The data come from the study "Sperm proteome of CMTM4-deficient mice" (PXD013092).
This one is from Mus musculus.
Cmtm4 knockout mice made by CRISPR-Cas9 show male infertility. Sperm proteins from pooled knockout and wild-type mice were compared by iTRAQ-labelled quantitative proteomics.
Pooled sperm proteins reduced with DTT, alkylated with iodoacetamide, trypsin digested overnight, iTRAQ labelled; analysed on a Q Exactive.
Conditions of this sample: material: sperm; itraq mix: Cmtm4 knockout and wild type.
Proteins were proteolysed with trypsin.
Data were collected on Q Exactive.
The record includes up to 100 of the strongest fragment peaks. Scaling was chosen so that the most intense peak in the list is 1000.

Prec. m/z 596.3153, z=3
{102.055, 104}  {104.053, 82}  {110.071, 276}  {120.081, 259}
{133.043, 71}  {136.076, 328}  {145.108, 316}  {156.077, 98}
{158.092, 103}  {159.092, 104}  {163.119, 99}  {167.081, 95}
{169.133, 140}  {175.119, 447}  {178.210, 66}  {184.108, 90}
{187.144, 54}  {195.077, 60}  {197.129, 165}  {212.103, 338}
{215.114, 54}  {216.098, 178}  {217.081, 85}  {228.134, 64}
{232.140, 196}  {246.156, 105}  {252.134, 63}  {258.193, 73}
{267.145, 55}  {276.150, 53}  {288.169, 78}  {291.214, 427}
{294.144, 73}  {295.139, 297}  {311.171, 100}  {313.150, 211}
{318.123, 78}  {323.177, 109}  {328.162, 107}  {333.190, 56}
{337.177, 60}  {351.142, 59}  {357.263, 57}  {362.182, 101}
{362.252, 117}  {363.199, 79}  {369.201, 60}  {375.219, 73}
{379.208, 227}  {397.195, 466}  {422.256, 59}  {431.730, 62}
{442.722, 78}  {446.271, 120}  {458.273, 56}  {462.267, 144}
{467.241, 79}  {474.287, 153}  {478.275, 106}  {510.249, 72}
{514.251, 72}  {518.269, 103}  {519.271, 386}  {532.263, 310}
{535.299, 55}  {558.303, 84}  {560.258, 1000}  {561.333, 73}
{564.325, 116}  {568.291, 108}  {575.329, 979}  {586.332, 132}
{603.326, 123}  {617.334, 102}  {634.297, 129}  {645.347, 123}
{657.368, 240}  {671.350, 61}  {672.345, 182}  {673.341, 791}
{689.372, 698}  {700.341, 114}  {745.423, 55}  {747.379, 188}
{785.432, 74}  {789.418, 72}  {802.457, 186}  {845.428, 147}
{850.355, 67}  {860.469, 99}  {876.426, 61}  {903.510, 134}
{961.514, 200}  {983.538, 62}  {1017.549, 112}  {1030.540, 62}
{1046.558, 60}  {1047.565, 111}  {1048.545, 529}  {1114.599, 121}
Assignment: [+144.1021]-DHYIPNTLNPVFGR - 99%
Precursor error: -2.4 ppm
Backbone bonds with an ion: 12 of 13
From protein: Myoferlin (Myof, Q69ZN7)
Position in protein: 1578-1591
Protein's organism: Mus musculus
Identified fragments: [(110.071, "imm. H"), (120.081, "imm. F"), (136.076, "imm. Y"), (145.108, "whole tag"), (158.092, "y(1)-NH3"), (169.133, "internal PV-CO"), (175.119, "y(1)"), (184.108, "internal PN-CO"), (197.129, "internal PV"), (212.103, "internal PN"), (215.114, "y(2)-NH3"), (216.098, "internal NT"), (228.134, "internal LN"), (232.140, "y(2)"), (288.169, "y(5)++"), (295.139, "internal PNT-H2O"), (311.171, "internal NPV"), (313.150, "internal PNT"), (337.177, "b(4)++"), (362.182, "y(3)-NH3"), (369.201, "a(2)"), (379.208, "y(3)"), (397.195, "b(2)"), (442.722, "b(6)++"), (478.275, "y(4)"), (532.263, "a(3)"), (558.303, "y(5)-NH3"), (560.258, "b(3)"), (575.329, "y(5)"), (645.347, "a(4)"), (672.345, "y(6)-NH3"), (673.341, "b(4)"), (689.372, "y(6)"), (785.432, "y(7)-NH3"), (802.457, "y(7)"), (903.510, "y(8)"), (1017.549, "y(9)"), (1114.599, "y(10)")]